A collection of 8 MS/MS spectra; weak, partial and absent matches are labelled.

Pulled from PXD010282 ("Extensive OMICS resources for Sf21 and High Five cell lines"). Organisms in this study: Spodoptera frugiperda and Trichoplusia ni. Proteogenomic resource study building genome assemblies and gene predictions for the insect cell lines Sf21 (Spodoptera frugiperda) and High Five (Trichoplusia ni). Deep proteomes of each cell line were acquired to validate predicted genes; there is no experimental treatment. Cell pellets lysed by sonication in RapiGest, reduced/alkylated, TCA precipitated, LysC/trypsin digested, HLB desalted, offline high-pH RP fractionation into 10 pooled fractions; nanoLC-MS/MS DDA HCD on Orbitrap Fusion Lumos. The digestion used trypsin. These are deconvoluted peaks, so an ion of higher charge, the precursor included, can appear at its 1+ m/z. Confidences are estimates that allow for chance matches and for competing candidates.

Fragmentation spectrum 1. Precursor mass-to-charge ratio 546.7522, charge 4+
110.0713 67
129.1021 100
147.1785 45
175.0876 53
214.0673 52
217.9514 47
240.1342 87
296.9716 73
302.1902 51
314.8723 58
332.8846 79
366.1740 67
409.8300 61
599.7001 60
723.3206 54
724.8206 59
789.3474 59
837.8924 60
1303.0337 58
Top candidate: unidentified

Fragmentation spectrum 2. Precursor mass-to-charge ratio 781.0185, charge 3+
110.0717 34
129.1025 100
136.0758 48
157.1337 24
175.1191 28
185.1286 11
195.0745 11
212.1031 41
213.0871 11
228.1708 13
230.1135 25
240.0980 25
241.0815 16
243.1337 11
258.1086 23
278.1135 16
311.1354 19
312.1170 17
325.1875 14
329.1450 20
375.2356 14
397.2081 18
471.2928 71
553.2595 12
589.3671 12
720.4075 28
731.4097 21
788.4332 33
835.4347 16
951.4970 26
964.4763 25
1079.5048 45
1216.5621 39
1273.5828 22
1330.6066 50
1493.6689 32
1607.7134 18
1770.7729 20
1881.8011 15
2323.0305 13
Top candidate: QEAIEYNYGGHDEDMTLTVR (confidence 99%)
Share of listed intensity explained: 71%; Cleavages seen: 15 of 19; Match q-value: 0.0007; Order taken from the database: Q1-E2, I4-E5, T16-L17, T18-V19
Assigned peaks:
ion	m/z
y4-NH3+	471.2928
y12+	1330.6066
imm. Y	136.0758
y9+	1079.5048
y10+	1216.5621
imm. H	110.0717
y13+	1493.6689
y6+	720.4075
y1+	175.1191
b2-H2O+	240.0980
a2+	230.1135
y8+	964.4763
internal AI-CO	157.1337
b2+	258.1086
y11+	1273.5828
y15+	1770.7729
b3+	329.1450
b3-H2O+	311.1354
y14+	1607.7134
b3-NH3+	312.1170
y7+	835.4347
internal YN	278.1135
b2-NH3+	241.0815
y16-H2O+	1881.8011
y3+	375.2356
b5-H2O+	553.2595
y5+	589.3671
internal AI	185.1286
internal IE	243.1337

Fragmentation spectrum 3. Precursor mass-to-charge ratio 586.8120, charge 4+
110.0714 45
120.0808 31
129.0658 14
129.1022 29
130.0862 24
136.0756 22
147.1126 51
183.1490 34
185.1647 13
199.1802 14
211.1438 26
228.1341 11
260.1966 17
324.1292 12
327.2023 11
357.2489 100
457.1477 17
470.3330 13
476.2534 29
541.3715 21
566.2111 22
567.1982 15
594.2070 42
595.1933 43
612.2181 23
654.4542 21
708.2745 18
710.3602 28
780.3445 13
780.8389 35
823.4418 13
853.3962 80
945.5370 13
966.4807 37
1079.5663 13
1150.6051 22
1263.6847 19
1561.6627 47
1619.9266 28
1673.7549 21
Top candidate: QC(cam)GEHLPLRPC(cam)NDIIALPLK (confidence 90%)
Share of listed intensity explained: 58%; Cleavages seen: 8 of 19; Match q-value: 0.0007; Order taken from the database: Q1-H5, P7-I14
Assigned peaks:
ion	m/z
y3+	357.2489
y1+	147.1126
imm. H	110.0714
b5-NH3+	595.1933
b5-H2O+	594.2070
b13-NH3++	780.8389
internal LP-CO	183.1490
y1-H2O+	129.1022
y14+	1619.9266
internal LP	211.1438
y1-NH3+	130.0862
b5+	612.2181
y5+	541.3715
y6+	654.4542
b14-NH3+	1673.7549
b6-NH3+	708.2745
y2+	260.1966
b4-H2O+	457.1477
y4+	470.3330
b13-H2O++	780.3445
internal GEH	324.1292

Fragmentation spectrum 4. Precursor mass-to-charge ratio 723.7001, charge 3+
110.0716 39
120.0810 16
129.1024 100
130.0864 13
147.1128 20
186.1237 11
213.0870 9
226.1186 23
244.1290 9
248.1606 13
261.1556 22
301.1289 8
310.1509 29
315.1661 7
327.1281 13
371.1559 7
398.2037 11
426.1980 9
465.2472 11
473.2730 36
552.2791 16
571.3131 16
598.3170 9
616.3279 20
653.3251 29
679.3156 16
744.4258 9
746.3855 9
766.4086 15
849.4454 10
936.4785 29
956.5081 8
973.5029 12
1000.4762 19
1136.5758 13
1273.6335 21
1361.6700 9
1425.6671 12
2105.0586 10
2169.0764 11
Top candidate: KGETTVKPDNVSM(ox)ITSGFNK (confidence 99%)
Share of listed intensity explained: 63%; Cleavages seen: 12 of 19; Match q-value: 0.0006; Order taken from the database: K1-G2, T4-V6, P8-D9, N10-V11, S12-M13, G17-F18
Assigned peaks:
ion	m/z
y1-H2O+	129.1024
y9-CH4SO+	936.4785
y6+	653.3251
y2+	261.1556
y1+	147.1128
b6+	616.3279
y9+	1000.4762
y5+	552.2791
imm. F	120.0810
y7+	766.4086
internal PDN	327.1281
y1-NH3+	130.0864
y13+	1425.6671
b2+	186.1237
y4+	465.2472
b4-H2O+	398.2037
precursor+	2169.0764
y8-CH4SO+	849.4454
y13-CH4SO+	1361.6700
b7+	744.4258
internal PDNV	426.1980
b6-H2O+	598.3170
y2-NH3+	244.1290
b9+	956.5081
b3+	315.1661

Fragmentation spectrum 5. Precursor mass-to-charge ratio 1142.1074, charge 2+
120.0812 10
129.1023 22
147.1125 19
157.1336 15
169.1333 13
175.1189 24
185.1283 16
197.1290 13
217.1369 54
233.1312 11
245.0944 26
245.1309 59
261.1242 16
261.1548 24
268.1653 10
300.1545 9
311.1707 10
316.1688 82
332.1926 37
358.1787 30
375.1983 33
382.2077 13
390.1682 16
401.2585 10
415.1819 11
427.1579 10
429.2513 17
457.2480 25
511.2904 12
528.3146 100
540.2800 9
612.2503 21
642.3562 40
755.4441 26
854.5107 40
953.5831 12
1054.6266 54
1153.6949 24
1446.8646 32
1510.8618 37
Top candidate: MIAIDDNPM(ox)LVTVVLNPVANK (confidence 99%)
Share of listed intensity explained: 88%; Cleavages seen: 14 of 20; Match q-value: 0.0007; Order taken from the database: M1-I2, D5-N7, P8-L10, P17-V18
Assigned peaks:
ion	m/z
y5+	528.3146
b3+	316.1688
b2+	245.1309
y10+	1054.6266
a2+	217.1369
y6+	642.3562
y8+	854.5107
y3+	332.1926
y14+	1510.8618
y14-CH4SO+	1446.8646
internal PM(ox)L	358.1787
y7+	755.4441
internal PM(ox)	245.0944
internal PM(ox)LV	457.2480
y2+	261.1548
y11+	1153.6949
y1-H2O+	129.1023
y1+	147.1125
b4+	429.2513
internal M(ox)L	261.1242
internal IA	185.1283
internal IA-CO	157.1336
internal PV-CO	169.1333
internal NPVA	382.2077
internal PV	197.1290
y5-NH3+	511.2904
y9+	953.5831
internal AIDD	415.1819
internal M(ox)L-CO	233.1312
internal NPV	311.1707
a4+	401.2585
internal PVA	268.1653
internal AID	300.1545

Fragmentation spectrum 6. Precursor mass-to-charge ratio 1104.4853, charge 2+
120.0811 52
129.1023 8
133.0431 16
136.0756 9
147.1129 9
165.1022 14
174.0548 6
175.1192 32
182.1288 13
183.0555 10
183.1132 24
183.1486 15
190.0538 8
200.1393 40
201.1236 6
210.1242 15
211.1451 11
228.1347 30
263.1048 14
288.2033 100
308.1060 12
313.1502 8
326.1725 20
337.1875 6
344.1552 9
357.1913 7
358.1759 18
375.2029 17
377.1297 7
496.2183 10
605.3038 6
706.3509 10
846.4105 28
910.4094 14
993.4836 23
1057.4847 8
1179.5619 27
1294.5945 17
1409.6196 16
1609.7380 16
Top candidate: QVFC(cam)SIDDWFGM(ox)TMADIR (confidence 90%)
Share of listed intensity explained: 75%; Cleavages seen: 8 of 17; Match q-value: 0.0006; Order taken from the database: Q1-V2, C4-W9, G11-M12, M14-D16
Assigned peaks:
ion	m/z
y2+	288.2033
imm. F	120.0811
a2+	200.1393
y1+	175.1192
b2+	228.1347
y8-CH4SO+	846.4105
y10-CH4SO+	1179.5619
internal SI-H2O	183.1132
y9-CH4SO+	993.4836
b3-NH3+	358.1759
b3+	375.2029
y11-CH4SO+	1294.5945
y14-CH4SO+	1609.7380
y12-CH4SO+	1409.6196
imm. C(cam)	133.0431
b2-H2O+	210.1242
y8+	910.4094
internal FC(cam)	308.1060
y6+	706.3509
y9+	1057.4847
b3-H2O+	357.1913
y5+	605.3038
internal SI	201.1236

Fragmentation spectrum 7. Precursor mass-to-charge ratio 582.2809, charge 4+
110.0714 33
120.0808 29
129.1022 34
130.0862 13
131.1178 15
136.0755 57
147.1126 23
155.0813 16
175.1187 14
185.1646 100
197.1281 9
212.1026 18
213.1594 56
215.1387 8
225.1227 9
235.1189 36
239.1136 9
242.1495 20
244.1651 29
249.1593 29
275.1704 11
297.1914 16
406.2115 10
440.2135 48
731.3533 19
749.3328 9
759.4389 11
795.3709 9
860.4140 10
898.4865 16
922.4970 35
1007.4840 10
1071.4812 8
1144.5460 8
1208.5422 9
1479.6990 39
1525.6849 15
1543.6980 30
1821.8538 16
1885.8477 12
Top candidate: LVMPGGIDPHTHFELEM(ox)MGAK (confidence 85%); or LVMPGGIDPHTHFELEMM(ox)GAK (confidence 5%)
Localization is not certain.
Share of listed intensity explained: 61%; Cleavages seen: 9 of 20; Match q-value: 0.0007; Order taken from the database: L1-V2, M3-P4, G5-D8, P9-T11, F13-E14, L15-M17, G19-A20
Assigned peaks, taking the likeliest candidate:
ion	m/z
a2+	185.1646
b2+	213.1594
internal PGGID	440.2135
y13-CH4SO+	1479.6990
y1-H2O+	129.1022
imm. H	110.0714
y13+	1543.6980
imm. F	120.0808
y1+	147.1126
internal PGG	212.1026
y17-CH4SO+	1821.8538
y13-H2O+	1525.6849
y1-NH3+	130.0862
y17+	1885.8477
y3+	275.1704
y4+	406.2115
y9-CH4SO+	1007.4840
y8-CH4SO+	860.4140
y7+	795.3709
y10+	1208.5422
internal PHTHFE	749.3328
y10-CH4SO+	1144.5460
y9+	1071.4812

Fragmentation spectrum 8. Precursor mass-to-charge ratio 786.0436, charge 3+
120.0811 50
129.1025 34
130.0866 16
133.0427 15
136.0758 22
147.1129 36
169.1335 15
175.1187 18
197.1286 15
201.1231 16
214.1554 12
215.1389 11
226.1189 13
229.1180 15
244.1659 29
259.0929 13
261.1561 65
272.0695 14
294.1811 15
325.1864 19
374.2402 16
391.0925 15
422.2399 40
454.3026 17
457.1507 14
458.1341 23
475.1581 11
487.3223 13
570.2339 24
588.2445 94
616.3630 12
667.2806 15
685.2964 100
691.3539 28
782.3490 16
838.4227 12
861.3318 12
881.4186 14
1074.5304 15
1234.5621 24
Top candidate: QC(cam)ADLPPVQLC(cam)DDVEELINK (confidence 99%)
Share of listed intensity explained: 80%; Cleavages seen: 12 of 19; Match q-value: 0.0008; Order taken from the database: Q1-D4, Q9-L10, D12-E15
Assigned peaks:
ion	m/z
b6+	685.2964
b5+	588.2445
y2+	261.1561
internal PPVQ	422.2399
y1+	147.1129
y1-H2O+	129.1025
y4++	244.1659
b5-H2O+	570.2339
y10+	1234.5621
b4-NH3+	458.1341
internal PVQ	325.1864
y1-NH3+	130.0866
y3+	374.2402
internal DL-CO	201.1231
b7+	782.3490
internal PV	197.1286
internal PPV	294.1811
imm. C(cam)	133.0427
b6-H2O+	667.2806
y9+	1074.5304
internal C(cam)DD	391.0925
internal DL	229.1180
internal PV-CO	169.1335
b8+	881.4186
b2-NH3+	272.0695
b4-H2O+	457.1507
y4+	487.3223
internal EE	259.0929
y5+	616.3630
b4+	475.1581